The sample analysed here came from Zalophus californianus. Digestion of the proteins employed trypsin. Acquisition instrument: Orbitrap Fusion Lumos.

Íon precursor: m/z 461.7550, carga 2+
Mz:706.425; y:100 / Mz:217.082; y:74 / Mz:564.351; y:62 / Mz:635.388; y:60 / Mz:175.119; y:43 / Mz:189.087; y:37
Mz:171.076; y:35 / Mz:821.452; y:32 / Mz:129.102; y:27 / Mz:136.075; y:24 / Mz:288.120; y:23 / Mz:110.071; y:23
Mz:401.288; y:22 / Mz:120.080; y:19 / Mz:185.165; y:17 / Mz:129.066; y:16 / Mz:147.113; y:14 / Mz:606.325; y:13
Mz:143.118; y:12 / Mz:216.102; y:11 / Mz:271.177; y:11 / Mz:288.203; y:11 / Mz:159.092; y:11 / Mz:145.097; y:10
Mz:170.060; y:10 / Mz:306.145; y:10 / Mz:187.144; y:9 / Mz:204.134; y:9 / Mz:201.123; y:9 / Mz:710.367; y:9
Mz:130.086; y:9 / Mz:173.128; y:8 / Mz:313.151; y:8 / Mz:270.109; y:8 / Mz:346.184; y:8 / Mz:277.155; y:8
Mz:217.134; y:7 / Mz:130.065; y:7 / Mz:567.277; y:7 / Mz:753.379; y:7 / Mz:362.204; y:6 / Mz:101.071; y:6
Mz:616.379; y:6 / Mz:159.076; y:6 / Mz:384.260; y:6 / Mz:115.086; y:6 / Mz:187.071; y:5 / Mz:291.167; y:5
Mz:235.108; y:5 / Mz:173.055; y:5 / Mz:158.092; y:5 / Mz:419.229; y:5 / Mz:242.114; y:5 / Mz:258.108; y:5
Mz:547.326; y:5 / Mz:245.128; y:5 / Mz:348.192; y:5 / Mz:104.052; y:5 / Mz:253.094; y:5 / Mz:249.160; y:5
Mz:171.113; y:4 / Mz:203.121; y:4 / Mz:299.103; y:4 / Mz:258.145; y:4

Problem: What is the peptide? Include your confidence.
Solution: TDAAYLLR
ID confidence: 0.99

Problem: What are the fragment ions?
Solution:
y_1+: 175.119
y_2+: 288.203
y_3+: 401.288
y_4+: 564.351
y_5+: 635.388
y_6+: 706.425
y_7+: 821.452
b_2+: 217.082
b_3+: 288.120
y_1-NH3+: 158.092
y_2-NH3+: 271.177
y_3-NH3+: 384.260
y_4-NH3+: 547.326
b_3-H2O+: 270.109
a_2+: 189.087
internal-DA-CO: 159.076
internal-DA: 187.071
internal-AY: 235.108
internal-YL-CO: 249.160
internal-DAA: 258.108
internal-YL: 277.155
internal-AAY: 306.145
internal-AYL: 348.192
internal-AAYL: 419.229
imm Y: 136.075